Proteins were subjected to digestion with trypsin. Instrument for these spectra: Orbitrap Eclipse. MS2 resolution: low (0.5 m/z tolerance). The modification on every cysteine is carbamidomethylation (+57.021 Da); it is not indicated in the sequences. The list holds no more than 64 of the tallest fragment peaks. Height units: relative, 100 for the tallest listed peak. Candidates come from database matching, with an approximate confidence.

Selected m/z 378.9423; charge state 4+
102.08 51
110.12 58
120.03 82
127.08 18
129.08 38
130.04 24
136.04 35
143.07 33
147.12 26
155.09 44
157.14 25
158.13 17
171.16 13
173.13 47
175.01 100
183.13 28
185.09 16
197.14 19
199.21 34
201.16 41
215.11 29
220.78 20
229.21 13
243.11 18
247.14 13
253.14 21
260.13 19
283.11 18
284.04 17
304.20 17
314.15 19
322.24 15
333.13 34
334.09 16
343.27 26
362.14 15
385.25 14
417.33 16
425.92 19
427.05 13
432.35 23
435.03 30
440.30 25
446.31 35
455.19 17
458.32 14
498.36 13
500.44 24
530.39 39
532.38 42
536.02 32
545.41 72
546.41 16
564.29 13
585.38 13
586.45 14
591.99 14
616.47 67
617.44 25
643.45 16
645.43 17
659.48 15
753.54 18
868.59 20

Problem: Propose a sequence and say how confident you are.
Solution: LEAEAMDHALKER
Match probability: 0.99

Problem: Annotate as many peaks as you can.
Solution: 110.12 imm. H, 157.14 y1-H2O, 175.01 y1, 215.11 a2, 243.11 b2, 304.20 y2, 314.15 b3, 432.35 y3, 435.03 y7++, 500.44 y8++, 536.02 y9++, 545.41 y4, 546.41 y4 iso1, 616.47 y5, 617.44 y5 iso1, 645.43 b6, 753.54 y6, 868.59 y7